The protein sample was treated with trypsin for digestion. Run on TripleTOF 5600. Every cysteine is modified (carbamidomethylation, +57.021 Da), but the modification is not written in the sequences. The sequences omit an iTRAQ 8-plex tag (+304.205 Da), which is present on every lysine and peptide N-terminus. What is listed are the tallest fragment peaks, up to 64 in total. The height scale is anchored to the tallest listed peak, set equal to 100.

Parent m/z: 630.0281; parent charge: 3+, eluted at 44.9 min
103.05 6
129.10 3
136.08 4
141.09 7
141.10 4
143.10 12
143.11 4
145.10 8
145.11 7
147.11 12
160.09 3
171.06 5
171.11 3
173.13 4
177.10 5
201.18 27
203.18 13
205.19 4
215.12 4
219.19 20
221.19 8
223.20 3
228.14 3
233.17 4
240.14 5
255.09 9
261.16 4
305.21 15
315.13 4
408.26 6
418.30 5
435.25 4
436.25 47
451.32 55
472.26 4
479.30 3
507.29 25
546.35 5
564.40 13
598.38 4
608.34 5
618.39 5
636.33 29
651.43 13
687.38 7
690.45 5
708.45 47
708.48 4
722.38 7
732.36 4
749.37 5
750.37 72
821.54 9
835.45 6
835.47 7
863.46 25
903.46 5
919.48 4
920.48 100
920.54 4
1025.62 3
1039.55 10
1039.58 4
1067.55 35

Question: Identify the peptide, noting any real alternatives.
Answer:
- MAENLGFLGSLK - 0.99

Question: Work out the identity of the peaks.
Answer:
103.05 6 none
129.10 3 none
136.08 4 none
141.09 7 none
141.10 4 none
143.10 12 none
143.11 4 none
145.10 8 none
145.11 7 none
147.11 12 none
160.09 3 none
171.06 5 none
171.11 3 int LG
173.13 4 none
177.10 5 none
201.18 27 none
203.18 13 none
205.19 4 none
215.12 4 none
219.19 20 none
221.19 8 none
223.20 3 none
228.14 3 int NL
233.17 4 none
240.14 5 none
255.09 9 none
261.16 4 none
305.21 15 tag ion
315.13 4 int AEN
408.26 6 a1+
418.30 5 none
435.25 4 none
436.25 47 b1+
451.32 55 y1+
472.26 4 none
479.30 3 a2+
507.29 25 b2+
546.35 5 none
564.40 13 y2+
598.38 4 none
608.34 5 a3+
618.39 5 none
636.33 29 b3+
651.43 13 y3+
687.38 7 none
690.45 5 y4-H2O+
708.45 47 y4+
708.48 4 none
722.38 7 a4+
732.36 4 b4-H2O+
749.37 5 none
750.37 72 b4+
821.54 9 y5+
835.45 6 none
835.47 7 none
863.46 25 b5+
903.46 5 b6-NH3+
919.48 4 none
920.48 100 b6+
920.54 4 none
1025.62 3 y7+
1039.55 10 a7+
1039.58 4 none
1067.55 35 b7+